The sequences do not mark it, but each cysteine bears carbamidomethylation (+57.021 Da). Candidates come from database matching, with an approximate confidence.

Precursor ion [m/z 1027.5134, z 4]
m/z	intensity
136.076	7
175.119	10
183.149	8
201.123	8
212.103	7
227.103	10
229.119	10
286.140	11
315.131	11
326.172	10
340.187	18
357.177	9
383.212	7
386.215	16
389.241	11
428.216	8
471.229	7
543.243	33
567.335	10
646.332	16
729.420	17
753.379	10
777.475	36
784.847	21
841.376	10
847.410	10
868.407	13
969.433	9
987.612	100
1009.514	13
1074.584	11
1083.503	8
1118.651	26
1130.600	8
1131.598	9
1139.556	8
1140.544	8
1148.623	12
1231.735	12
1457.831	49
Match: VEGAADPLDSQGAGDQGLMFGYAINATPELMPLPIALAHR
Confidence: 90%
Molecular formula: C181H284N48O57S2
Monoisotopic mass: 4106.0241 Da
Precursor error: +0.1 ppm
Bonds covered: 17 of 39
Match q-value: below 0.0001
Observed mass: 4106.024 Da
Residues the ladder does not order: V1-E2, P7-L8, S10-Q11, G12-F20, G21-T27, P28-E29, P32-L33, P34-I35, A36-L37, A38-H39
Annotation:
136.076: imm Y
175.119: y1
201.123: a2
227.103: internal PE
229.119: b2
286.140: b3
315.131: internal GAAD
326.172: internal DPL
340.187: internal PEL
357.177: b4
383.212: y3
389.241: y7²⁺
428.216: b5
471.229: internal PELM
543.243: b6
567.335: y5
729.420: y13²⁺
753.379: b8
777.475: y7
868.407: b9
987.612: y9
1074.584: y20²⁺
1083.503: b11
1118.651: y10
1231.735: y11
1457.831: y13

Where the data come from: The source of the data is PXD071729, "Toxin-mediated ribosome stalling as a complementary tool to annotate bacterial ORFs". Derived from Mycobacterium tuberculosis H37Rv. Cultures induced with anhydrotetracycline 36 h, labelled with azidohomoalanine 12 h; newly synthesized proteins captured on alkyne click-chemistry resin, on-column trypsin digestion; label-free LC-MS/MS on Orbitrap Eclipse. The proteins underwent trypsin digestion. The mass spectrometer used for acquisition was Orbitrap Eclipse.